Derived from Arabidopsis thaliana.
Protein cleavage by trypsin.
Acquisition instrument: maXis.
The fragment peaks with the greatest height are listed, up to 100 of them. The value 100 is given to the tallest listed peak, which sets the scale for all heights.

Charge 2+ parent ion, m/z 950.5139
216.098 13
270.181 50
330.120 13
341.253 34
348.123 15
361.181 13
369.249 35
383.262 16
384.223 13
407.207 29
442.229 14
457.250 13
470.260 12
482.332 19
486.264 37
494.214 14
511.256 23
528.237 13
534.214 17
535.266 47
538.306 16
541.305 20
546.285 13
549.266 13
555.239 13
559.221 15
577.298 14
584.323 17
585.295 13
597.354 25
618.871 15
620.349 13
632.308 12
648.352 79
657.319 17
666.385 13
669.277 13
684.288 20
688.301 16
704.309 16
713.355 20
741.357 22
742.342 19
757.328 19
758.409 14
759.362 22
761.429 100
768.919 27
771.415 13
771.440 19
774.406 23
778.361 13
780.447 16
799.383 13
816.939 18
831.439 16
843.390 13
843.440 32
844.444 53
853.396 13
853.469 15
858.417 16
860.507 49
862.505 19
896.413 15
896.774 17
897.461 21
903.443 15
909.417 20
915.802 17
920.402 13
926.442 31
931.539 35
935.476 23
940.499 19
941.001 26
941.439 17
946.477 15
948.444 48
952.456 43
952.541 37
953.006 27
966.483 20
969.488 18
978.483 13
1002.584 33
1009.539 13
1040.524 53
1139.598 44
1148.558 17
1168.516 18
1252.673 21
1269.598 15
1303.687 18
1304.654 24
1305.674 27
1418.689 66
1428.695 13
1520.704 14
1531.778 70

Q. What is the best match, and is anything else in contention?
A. VIGVLN[Deamidated]GDEAAVILQTMR
Confidence in the match: 0.90

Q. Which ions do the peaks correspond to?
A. 270.181 b3, 341.253 a4, 369.249 b4, 383.262 int. IGVL, 407.207 y3, 482.332 b5, 535.266 y4, 597.354 b6, 648.352 y5, 761.429 y6, 844.444 y16^2+, 860.507 y7, 931.539 y8, 952.456 b10-NH3, 969.488 b10, 1002.584 y9, 1040.524 b11, 1139.598 b12, 1252.673 b13, 1303.687 y12, 1418.689 y13, 1531.778 y14